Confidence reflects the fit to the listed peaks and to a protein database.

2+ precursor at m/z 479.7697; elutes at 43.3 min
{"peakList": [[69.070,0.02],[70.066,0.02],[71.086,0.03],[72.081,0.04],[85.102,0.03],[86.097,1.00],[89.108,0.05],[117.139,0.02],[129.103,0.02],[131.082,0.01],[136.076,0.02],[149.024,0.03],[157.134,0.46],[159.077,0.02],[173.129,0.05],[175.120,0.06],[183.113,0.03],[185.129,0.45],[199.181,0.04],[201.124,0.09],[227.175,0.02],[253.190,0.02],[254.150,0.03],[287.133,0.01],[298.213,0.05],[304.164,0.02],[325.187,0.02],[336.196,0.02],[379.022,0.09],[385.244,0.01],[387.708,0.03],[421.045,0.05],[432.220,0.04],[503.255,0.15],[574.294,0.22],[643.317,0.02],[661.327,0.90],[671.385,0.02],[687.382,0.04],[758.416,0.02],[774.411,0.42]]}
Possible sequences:
  ALISAAQER (very strong)
Modified residues: none
Chemical formula: C40H71N13O14
Theoretical neutral mass: 957.5243 Da
Precursor error: +0.5 ppm
Source protein: Albumin (ALB, G1U9S2)
Measured neutral mass: 957.525 Da
Residues whose order the peaks leave open: A1-L2
Peak annotations:
- 86.097: Imm-L/I
- 131.082: int. SA-CO
- 157.134: a(2)
- 159.077: int. SA
- 173.129: int. IS-CO
- 175.120: y(1)
- 183.113: int. IS-H2O
- 185.129: b(2)
- 199.181: int. LI-CO
- 201.124: int. IS
- 227.175: int. LI
- 287.133: y(2)-NH3
- 298.213: b(3)
- 304.164: y(2)
- 385.244: b(4)
- 387.708: y(7)++
- 432.220: y(3)
- 503.255: y(4)
- 574.294: y(5)
- 643.317: y(6)-H2O
- 661.327: y(6)
- 774.411: y(7)

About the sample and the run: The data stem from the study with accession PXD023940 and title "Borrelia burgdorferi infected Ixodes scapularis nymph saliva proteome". The sample: organism: Ixodes scapularis; material: saliva. The digest was prepared with trypsin. Measurements were performed with Q Exactive as the instrument.